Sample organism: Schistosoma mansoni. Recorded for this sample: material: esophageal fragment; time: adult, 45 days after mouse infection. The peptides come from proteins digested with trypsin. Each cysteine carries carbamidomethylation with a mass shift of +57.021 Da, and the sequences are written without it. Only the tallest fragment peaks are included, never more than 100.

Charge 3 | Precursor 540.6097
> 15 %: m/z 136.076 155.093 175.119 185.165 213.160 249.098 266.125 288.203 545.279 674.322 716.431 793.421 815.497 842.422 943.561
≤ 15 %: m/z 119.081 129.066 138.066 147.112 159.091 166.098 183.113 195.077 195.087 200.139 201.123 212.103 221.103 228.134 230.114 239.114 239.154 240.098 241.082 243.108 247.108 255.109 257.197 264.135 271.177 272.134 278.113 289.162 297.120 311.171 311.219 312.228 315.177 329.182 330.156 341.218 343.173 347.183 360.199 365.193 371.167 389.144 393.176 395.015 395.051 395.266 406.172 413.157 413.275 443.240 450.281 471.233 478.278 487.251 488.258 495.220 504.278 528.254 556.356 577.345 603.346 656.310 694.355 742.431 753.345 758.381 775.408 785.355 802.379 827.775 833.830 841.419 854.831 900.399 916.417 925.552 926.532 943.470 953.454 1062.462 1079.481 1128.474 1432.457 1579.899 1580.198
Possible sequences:
1. VLVTQYNQEGQANR: 99%
Modifications: none
Formula: C68H110N22O24
Calculated mass: 1618.8063 Da
Mass error: +0.6 ppm
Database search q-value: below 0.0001
Protein: Uncharacterized protein (A0A5K4FCX7)
Residues: 558-571
Species: Schistosoma mansoni
Matched peaks: 136.076 is immonium Y, 175.119 is y1, 185.165 is a2, 213.160 is b2, 272.134 is y2-17, 289.162 is y2, 311.171 is VTQ-18 internal, 312.228 is b3, 329.182 is VTQ internal, 343.173 is y3-17, 360.199 is y3, 371.167 is GQAN internal, 393.176 is y7-17^2, 395.266 is b4-18, 406.172 is QYN internal, 413.275 is b4, 471.233 is y4-17, 488.258 is y4, 528.254 is y5-17, 545.279 is y5, 656.310 is y6-18, 674.322 is y6, 785.355 is y7-17, 802.379 is y7, 916.417 is y8, 1062.462 is y9-17, 1079.481 is y9